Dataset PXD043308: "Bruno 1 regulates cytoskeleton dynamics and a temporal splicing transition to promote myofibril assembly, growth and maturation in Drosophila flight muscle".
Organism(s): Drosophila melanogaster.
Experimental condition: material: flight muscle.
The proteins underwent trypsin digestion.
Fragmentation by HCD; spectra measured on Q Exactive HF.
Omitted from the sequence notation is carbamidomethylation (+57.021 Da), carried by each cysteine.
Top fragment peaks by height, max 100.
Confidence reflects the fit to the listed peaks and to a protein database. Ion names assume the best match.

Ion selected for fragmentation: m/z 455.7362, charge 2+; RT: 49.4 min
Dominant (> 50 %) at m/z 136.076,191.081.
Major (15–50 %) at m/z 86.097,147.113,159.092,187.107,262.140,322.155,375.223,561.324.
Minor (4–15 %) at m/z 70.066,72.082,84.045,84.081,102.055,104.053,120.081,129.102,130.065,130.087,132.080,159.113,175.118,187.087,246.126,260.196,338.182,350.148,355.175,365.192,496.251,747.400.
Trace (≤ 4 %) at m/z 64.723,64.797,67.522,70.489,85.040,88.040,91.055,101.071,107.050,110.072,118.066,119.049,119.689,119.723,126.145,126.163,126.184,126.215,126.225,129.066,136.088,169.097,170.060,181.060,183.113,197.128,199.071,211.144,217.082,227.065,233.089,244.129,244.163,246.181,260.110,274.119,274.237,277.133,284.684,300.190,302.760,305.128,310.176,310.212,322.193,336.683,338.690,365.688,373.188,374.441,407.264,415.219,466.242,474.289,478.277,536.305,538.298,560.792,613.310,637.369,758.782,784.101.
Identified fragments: 147.113 y1, 262.140 y2, 375.223 y3, 474.289 y4, 561.324 y5, 747.400 y6, 350.148 b2, 129.102 y1-H2O, 130.087 y1-NH3, 244.129 y2-H2O, 365.688 y6-NH3(2+), 322.155 a2, 159.113 int. SV-CO, 169.097 int. SV-H2O, 187.107 int. SV, 274.119 int. WS, 300.190 int. SVI, 355.175 int. WSV-H2O, 373.188 int. WSV, 415.219 int. SVID, 72.082 imm. V, 84.081 imm. K-NH3, 86.097 imm. L/I, 88.040 imm. D, 136.076 imm. Y, 159.092 imm. W
Proposed peptide: YWSVIDK, probability 99%
Elemental formula: C44H63N9O12; Calculated mass: 909.4596 Da; Precursor mass error: -1.9 ppm; Share of listed intensity explained: 62%; Bonds covered: 6 of 6; Protein match: Acetyl-coenzyme A synthetase (AcCoAS, Q9VP61); Protein's organism: Drosophila melanogaster; Precursor neutral mass: 909.458 Da; Residues whose order the peaks leave open: none